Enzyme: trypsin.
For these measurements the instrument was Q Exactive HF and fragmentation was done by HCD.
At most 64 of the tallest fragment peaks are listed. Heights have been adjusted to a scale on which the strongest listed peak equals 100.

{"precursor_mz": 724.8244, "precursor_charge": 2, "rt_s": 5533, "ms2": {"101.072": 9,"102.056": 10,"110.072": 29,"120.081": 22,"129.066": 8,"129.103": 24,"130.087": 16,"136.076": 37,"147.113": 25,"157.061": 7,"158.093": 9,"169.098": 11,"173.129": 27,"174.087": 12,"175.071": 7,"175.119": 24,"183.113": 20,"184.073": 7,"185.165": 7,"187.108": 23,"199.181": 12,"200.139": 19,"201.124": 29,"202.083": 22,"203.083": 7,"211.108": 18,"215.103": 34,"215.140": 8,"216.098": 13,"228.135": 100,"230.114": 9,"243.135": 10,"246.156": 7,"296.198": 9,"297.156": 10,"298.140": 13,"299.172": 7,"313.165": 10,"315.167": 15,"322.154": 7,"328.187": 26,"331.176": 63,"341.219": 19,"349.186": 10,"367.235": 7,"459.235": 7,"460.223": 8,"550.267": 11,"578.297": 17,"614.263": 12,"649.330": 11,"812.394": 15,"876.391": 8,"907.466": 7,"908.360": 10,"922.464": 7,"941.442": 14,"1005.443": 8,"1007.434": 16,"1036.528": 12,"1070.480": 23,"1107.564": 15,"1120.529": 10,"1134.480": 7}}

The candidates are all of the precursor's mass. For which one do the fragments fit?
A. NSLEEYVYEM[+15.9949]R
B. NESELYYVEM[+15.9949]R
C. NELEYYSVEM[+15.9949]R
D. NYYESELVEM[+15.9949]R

Pick A, NSLEEYVYEM[+15.9949]R.

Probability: 99%
Fragment annotation: 175.119 (y1), 322.154 (y2), 614.263 (y4), 876.391 (y6), 1005.443 (y7), 1134.480 (y8), 202.083 (b2), 315.167 (b3), 158.093 (y1-NH3), 649.330 (y5-CH4SO), 812.394 (y6-CH4SO), 941.442 (y7-CH4SO), 1070.480 (y8-CH4SO), 184.073 (b2-H2O), 297.156 (b3-H2O), 298.140 (b3-NH3), 174.087 (a2), 102.056 (imm. E), 136.076 (imm. Y)